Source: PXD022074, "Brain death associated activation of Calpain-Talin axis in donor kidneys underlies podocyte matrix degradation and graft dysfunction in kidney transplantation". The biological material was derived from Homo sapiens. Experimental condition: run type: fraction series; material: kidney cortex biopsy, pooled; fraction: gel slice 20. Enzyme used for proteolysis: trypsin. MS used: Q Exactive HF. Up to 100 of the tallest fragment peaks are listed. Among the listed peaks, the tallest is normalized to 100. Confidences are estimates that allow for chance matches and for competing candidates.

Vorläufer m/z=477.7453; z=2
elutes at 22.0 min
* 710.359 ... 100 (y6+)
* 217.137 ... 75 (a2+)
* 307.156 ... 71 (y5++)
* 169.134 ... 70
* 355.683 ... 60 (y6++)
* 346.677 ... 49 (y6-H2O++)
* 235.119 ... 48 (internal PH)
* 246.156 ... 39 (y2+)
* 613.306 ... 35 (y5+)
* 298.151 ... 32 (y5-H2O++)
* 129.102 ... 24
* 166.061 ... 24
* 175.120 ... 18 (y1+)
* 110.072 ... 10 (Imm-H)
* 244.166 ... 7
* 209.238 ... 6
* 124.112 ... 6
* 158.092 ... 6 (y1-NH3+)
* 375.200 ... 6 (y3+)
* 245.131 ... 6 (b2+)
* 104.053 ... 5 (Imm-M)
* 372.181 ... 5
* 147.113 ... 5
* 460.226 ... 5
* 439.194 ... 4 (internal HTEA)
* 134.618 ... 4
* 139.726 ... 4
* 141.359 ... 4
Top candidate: IMPHTEAR
Reliability: very high, 98%
Calculated mass: 953.4753 Da
Error: +0.8 ppm
Explained intensity: 77%
Backbone bonds with an ion: 5 of 7
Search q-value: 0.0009
Protein match: Medium-chain acyl-CoA ligase ACSF2, mitochondrial (ACSF2, Q96CM8)
Location: 436-443
Precursor neutral mass: 953.476 Da
Stretches of unproven order: I1-M2, H4-T5